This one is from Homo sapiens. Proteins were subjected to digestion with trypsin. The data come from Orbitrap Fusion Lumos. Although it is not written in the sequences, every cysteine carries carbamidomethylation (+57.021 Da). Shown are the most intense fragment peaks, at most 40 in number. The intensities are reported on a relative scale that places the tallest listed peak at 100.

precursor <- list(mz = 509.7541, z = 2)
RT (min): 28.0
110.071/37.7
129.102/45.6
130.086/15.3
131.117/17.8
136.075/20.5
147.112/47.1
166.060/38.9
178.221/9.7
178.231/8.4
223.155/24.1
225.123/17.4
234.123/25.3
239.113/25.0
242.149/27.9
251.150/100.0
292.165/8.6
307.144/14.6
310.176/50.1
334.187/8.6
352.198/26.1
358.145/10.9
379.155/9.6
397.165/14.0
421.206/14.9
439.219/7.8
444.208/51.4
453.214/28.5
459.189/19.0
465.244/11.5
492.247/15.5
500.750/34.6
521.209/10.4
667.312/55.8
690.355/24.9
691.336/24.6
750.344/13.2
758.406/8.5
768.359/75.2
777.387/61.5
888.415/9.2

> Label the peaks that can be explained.
110.071 → imm. H
129.102 → y1-H2O
130.086 → y1-NH3
136.075 → imm. Y
147.112 → y1
223.155 → a2
239.113 → internal HT
251.150 → b2
292.165 → y2-H2O
310.176 → y2
334.187 → b3-H2O
352.198 → b3
358.145 → internal PME
421.206 → y3-H2O
439.219 → y3
444.208 → y7-H2O(2+)
453.214 → y7(2+)
459.189 → internal TPME
500.750 → parent-H2O(2+)
521.209 → internal PMEY
667.312 → y5
750.344 → y6-H2O
768.359 → y6

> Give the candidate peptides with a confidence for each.
IHTPMEYK (confidence 99%)

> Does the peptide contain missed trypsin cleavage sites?
The peptide contains none.

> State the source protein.
Isocitrate dehydrogenase [NAD] subunit beta, mitochondrial (IDH3B, O43837), residues 115 to 122.